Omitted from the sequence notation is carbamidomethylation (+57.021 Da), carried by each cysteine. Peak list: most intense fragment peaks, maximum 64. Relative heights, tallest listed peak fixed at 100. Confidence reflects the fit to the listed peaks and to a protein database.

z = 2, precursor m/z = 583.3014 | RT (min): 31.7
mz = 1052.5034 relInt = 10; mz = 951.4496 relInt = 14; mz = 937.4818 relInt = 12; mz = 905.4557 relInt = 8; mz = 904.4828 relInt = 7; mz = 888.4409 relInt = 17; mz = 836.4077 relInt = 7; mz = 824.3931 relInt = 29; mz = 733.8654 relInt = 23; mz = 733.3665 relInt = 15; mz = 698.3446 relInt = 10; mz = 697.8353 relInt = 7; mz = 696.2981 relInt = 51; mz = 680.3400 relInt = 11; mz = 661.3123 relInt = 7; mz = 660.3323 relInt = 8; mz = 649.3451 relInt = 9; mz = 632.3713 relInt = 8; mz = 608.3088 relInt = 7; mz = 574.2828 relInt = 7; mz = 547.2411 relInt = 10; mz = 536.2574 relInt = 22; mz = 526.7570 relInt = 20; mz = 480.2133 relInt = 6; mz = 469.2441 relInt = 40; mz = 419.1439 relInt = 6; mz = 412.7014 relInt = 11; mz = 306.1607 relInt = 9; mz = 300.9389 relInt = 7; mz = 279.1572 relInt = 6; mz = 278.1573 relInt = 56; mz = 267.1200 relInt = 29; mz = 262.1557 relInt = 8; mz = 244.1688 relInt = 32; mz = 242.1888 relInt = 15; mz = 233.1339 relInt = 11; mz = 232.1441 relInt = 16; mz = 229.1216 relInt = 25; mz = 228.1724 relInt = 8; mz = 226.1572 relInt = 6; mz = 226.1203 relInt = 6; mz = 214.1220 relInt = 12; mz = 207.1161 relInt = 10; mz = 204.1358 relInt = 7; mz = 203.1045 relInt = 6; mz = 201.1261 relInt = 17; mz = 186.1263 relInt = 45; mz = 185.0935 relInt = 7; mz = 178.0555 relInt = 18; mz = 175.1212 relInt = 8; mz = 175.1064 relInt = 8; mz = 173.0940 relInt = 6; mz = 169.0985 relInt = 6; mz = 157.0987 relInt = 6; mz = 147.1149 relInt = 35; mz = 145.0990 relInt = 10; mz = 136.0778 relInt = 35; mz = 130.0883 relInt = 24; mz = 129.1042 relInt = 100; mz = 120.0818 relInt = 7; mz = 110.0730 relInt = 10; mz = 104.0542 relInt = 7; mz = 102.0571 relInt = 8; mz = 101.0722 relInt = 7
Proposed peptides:
#1 IDIKSESDMK | high, 99%
Mods: none; Molecular formula: C48H84N12O19S; Theoretical neutral mass: 1164.5696 Da; Precursor error: +16.0 ppm; Intensity explained: 47%; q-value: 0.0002; From protein: Transcription termination/antitermination protein NusA (nusA, A0AAW8R895); Protein positions: 335-344; Protein's organism: Carnobacterium divergens; Measured neutral mass: 1164.588 Da
What each peak is: 102.0571 imm. E, 104.0542 imm. M, 129.1042 y(1)-18, 130.0883 y(1)-17, 147.1149 y(1), 201.1261 a(2), 229.1216 b(2), 278.1573 y(2), 412.7014 y(7)^2, 419.1439 internal SESD, 469.2441 y(8)^2, 480.2133 y(4), 526.7570 y(9)^2, 696.2981 y(6), 824.3931 y(7), 888.4409 b(8), 937.4818 y(8), 1052.5034 y(9)

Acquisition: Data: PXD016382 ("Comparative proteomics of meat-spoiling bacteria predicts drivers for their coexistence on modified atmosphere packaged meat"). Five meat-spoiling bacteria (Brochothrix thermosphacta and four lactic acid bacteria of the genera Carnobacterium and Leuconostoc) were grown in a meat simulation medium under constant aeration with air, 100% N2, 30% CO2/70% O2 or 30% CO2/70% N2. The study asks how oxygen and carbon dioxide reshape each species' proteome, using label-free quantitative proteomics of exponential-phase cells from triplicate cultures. Sample conditions: material: bacterial cells; medium: meat simulation medium; time: exponential growth phase. Peptides were produced with trypsin as the protease. Precursors were fragmented using HCD; instrument: Q Exactive HF-X.